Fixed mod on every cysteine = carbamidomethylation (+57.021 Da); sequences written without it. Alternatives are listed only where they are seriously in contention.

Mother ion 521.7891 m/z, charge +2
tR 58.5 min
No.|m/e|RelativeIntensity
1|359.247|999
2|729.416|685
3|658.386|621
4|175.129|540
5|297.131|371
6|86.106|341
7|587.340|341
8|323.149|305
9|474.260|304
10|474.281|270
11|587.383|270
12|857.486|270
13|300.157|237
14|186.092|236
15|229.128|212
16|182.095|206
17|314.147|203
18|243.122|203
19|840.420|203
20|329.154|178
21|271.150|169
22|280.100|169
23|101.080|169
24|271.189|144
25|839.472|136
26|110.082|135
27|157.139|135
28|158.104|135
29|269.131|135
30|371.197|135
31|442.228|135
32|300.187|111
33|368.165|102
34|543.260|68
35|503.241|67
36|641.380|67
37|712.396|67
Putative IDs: {"ANQAAIDALR": "99%"}
Modified residues: none
Chemical formula: C43H75N15O15
Error: +6.7 ppm
Explained intensity: 29%
Cleavages seen: 5 of 9
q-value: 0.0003
Precursor neutral mass: 1041.564 Da
Order taken from the database: A1-N2, D7-R10
Assignments:
314.15 → b3
474.26 → y4
587.34 → y5
658.39 → y6
712.40 → y7-NH3
729.42 → y7
839.47 → y8-H2O
857.49 → y8

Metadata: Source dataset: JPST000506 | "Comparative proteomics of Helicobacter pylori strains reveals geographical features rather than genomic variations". Conditions of this sample: organism: Helicobacter pylori. Digestion was done with trypsin.